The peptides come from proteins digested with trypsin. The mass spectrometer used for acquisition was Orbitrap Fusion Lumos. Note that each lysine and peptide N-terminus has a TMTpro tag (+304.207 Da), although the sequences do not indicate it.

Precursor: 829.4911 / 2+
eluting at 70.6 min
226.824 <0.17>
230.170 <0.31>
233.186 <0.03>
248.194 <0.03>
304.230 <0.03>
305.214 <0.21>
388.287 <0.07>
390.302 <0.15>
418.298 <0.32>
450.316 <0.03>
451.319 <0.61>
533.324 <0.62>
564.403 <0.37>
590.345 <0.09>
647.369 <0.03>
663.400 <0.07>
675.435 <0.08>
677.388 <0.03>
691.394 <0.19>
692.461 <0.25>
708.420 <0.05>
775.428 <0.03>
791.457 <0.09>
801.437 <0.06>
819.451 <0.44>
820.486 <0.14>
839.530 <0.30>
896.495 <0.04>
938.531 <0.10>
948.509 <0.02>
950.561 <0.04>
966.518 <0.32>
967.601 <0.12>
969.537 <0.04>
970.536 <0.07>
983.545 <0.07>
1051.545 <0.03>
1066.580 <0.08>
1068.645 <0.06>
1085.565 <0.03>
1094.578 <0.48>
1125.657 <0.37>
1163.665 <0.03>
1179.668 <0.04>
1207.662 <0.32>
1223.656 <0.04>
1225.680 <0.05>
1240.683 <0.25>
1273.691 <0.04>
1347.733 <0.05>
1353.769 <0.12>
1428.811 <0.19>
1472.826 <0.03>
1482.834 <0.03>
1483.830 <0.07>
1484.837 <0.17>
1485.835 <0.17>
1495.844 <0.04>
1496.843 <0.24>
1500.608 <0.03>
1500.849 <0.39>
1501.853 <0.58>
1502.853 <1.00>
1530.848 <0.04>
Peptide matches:
  LDGTQFQLK (prob. 0.99)
Chemical formula: C63[13C]14H126N14[15N]4O21 | Error: -1.2 ppm | Cleavages seen: 8 of 8
Marked peaks: 451.319: y_1, 564.403: y_2, 692.461: y_3, 839.530: y_4, 1125.657: y_7, 1240.683: y_8, 418.298: b_1, 533.324: b_2, 590.345: b_3, 691.394: b_4, 819.451: b_5, 966.518: b_6, 1094.578: b_7, 1207.662: b_8, 675.435: y_3-NH3, 950.561: y_5-NH3, 1223.656: y_8-NH3, 801.437: b_5-H2O, 948.509: b_6-H2O, 390.302: a_1, 663.400: a_4, 791.457: a_5, 938.531: a_6, 1066.580: a_7, 1179.668: a_8, 820.486: p-H2O^2, 305.214: tag ion